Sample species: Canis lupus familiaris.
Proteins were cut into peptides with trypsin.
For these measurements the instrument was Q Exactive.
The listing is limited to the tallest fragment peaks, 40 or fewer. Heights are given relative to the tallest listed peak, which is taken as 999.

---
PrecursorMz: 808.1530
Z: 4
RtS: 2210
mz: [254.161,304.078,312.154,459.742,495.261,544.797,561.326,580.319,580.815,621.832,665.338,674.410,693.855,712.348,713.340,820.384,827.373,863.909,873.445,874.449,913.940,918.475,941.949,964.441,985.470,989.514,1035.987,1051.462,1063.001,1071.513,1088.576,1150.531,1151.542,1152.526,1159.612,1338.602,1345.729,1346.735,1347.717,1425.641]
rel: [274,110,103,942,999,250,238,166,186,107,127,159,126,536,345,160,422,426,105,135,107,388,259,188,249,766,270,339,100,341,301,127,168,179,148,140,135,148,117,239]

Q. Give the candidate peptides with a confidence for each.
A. RPHAVIEDAVATSGVSTLSSTVSHDSQNAHR
Confidence: 0.99

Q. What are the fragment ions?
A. 254.161 (b_2); 459.742 (b_8^2); 495.261 (b_9^2); 544.797 (b_10^2); 561.326 (b_5); 580.319 (b_11^2); 621.832 (b_12-18^2); 665.338 (b_13-18^2); 674.410 (b_6); 693.855 (b_14-18^2); 712.348 (y_6); 820.384 (y_15^2); 827.373 (y_7); 863.909 (y_16^2); 918.475 (b_8); 941.949 (y_18^2); 964.441 (y_8); 985.470 (y_19^2); 989.514 (b_9); 1035.987 (y_20^2); 1051.462 (y_9); 1063.001 (y_21-17^2); 1071.513 (y_21^2); 1088.576 (b_10); 1150.531 (y_10); 1151.542 (y_10 isotope); 1159.612 (b_11); 1338.602 (y_12); 1347.717 (b_13); 1425.641 (y_13)

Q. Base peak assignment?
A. The ion observed at m/z 495.261 is b_9^2. It represents the first 9 residues (RPHAVIEDA), charge 2+.

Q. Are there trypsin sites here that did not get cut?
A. No.

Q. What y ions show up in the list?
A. y6, y7, y8, y9, y10, y12, y13, y15, y16, y18, y19, y20 and y21.